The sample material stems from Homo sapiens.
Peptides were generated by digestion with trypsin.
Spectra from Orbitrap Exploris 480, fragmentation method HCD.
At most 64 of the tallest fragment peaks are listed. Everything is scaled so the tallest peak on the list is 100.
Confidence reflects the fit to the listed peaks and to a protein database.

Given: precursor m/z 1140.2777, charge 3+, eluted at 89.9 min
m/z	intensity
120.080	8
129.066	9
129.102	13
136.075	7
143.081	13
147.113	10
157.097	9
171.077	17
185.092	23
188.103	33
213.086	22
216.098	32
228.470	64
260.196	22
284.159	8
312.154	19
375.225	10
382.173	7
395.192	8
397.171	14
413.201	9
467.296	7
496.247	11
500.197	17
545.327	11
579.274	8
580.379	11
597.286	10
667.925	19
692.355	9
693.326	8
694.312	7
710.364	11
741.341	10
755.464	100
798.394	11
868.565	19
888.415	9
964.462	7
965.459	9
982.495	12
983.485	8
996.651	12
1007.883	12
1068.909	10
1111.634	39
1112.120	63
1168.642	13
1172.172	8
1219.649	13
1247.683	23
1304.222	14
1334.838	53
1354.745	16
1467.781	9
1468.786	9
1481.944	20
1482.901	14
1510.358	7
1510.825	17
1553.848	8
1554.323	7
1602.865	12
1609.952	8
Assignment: NTPSPDVTLGTNPGTEDIQFPIQKIPLGLDLK (almost certain, 99%)
Molecular formula: C153H248N38O50
Calculated monoisotopic mass: 3417.8032 Da
Matched intensity: 62%
From protein: SURP and G-patch domain-containing protein 2 (SUGP2, Q8IX01)
Neutral mass: 3417.811 Da
Residues whose order the peaks leave open: N1-T2, S4-V7, P13-I18, Q19-F20, P21-Q23, P26-L27, G28-L29
Peak labels: immonium F = 120.080 | y1-H2O = 129.102 | y1 = 147.113 | internal-PS-CO = 157.097 | internal-PS = 185.092 | a2 = 188.103 | internal-PD = 213.086 | b2 = 216.098 | y2 = 260.196 | internal-PDV = 312.154 | y3 = 375.225 | b4-H2O = 382.173 | internal-PSPD = 397.171 | internal-PDVT = 413.201 | internal-PIQK = 467.296 | internal-PGTED = 500.197 | y5 = 545.327 | internal-PIQKI = 580.379 | internal-PSPDVT = 597.286 | y12^2 = 667.925 | b7-H2O = 693.326 | b7-NH3 = 694.312 | y7 = 755.464 | y8 = 868.565 | b10-H2O = 964.462 | b10-NH3 = 965.459 | b10 = 982.495 | y9 = 996.651 | y20^2 = 1111.634 | y21^2 = 1168.642 | y23^2 = 1247.683 | y24^2 = 1304.222 | y12 = 1334.838 | y25^2 = 1354.745 | y29^2 = 1553.848 | y14 = 1609.952